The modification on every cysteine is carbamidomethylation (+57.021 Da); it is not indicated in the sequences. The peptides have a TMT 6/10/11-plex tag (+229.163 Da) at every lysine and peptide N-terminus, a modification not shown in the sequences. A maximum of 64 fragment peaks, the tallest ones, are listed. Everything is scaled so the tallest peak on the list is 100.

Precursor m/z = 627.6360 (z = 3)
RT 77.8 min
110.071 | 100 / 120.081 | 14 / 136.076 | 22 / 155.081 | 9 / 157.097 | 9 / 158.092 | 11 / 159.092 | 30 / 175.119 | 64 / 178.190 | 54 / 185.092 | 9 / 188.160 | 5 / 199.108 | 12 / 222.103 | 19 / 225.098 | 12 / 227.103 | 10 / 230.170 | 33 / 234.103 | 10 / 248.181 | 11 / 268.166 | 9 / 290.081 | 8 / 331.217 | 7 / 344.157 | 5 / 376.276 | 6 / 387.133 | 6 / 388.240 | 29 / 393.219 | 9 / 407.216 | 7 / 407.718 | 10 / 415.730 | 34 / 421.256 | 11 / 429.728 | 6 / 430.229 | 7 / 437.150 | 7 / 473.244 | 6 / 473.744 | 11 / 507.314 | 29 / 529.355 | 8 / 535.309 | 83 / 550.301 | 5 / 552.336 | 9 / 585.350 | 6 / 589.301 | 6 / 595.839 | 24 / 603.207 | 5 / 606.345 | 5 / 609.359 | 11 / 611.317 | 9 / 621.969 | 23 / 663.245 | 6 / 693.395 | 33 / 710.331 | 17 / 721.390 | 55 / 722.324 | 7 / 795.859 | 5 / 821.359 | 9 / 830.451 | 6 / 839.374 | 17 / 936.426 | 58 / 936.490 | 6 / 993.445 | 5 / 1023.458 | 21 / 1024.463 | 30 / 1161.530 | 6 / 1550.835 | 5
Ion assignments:
| m/z | ion |
|---|---|
| 110.071 | immonium H |
| 535.309 | b3 |
| 175.119 | y1 |
| 936.426 | y7 |
| 721.390 | b4 |
| 230.170 | cleaved tag |
| 693.395 | a4 |
| 159.092 | immonium W |
| 507.314 | a3 |
| 388.240 | b2 |
| 621.969 | p-NH3^3 |
| 1023.458 | y8 |
| 710.331 | y5 |
| 839.374 | y6 |
| 120.081 | immonium F |
| 225.098 | HS internal |
| 199.108 | PE-CO internal |
| 421.256 | y3 |
| 158.092 | y1-NH3 |
| 227.103 | PE internal |
| 185.092 | SP internal |
| 157.097 | SP-CO internal |
| 821.359 | y6-H2O |
| 290.081 | EC internal |
| 331.217 | b1 |
| 430.229 | b5^2 iso1 |
| 437.150 | CEF internal |
| 429.728 | b5^2 |
| 663.245 | PECEF internal |
| 387.133 | PEC internal |
| 473.244 | b6^2 |
| 550.301 | y4 |
Peptide: TGFWHSPECEFVR
Confidence: 0.99
Modifications: only the fixed ones | Calculated monoisotopic mass: 1879.8878 Da | Matched intensity: 67% | Backbone bonds with an ion: 11 of 12 | Protein's organism: Homo sapiens | Peptide ends: one end was not made by the enzyme

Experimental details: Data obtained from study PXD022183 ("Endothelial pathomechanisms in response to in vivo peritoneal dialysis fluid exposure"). The material is from Homo sapiens. Digestion enzyme: trypsin. Peptides were fragmented with HCD and the spectra were recorded on Q Exactive.